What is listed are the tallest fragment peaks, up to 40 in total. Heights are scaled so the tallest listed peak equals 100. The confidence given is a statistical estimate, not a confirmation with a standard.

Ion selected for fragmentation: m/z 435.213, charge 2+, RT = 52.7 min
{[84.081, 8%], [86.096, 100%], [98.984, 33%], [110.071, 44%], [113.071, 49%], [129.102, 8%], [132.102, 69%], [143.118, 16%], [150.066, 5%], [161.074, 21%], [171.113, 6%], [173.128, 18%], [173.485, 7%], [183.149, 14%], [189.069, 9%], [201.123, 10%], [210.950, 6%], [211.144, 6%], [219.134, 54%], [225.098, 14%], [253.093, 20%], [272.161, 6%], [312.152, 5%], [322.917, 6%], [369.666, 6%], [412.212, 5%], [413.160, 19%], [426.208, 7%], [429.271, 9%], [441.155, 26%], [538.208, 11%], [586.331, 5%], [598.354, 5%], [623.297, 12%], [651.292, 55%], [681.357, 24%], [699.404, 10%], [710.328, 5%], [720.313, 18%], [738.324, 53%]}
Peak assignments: 132.102 y1, 219.134 y2, 429.271 y4, 681.357 y6, 189.069 b2, 441.155 b4, 538.208 b5, 651.292 b6, 738.324 b7, 369.666 b7^2, 201.123 y2-H2O, 720.313 b7-H2O, 161.074 a2, 413.160 a4, 623.297 a6, 710.328 a7, 426.208 prec-H2O^2, 183.149 internal-PI-CO, 211.144 internal-PI, 225.098 internal-DH-CO, 253.093 internal-DH, 86.096 L/I immonium, 110.071 H immonium
Candidate: GMDHPISL
Assignment confidence: 0.98
PTMs: none | Matched intensity: 75% | Source protein: RNA-binding motif, single-stranded-interacting protein 2 (RBMS2, Q15434) | Taxon: Homo sapiens

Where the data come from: The origin of the sample is Homo sapiens. Sample details: run type: fraction series; strain: SK-N-MC expressing HLA-A*02:01; material: cells; health: Ewing sarcoma; treatment: interferon gamma; dose: 100 IU/mL; time: 24 h; extract: HLA class I peptides (bb7.2 immunoprecipitation); fraction: 8. These peptides were analyzed without prior protease digestion. Precursors were fragmented using HCD; instrument: Orbitrap Fusion.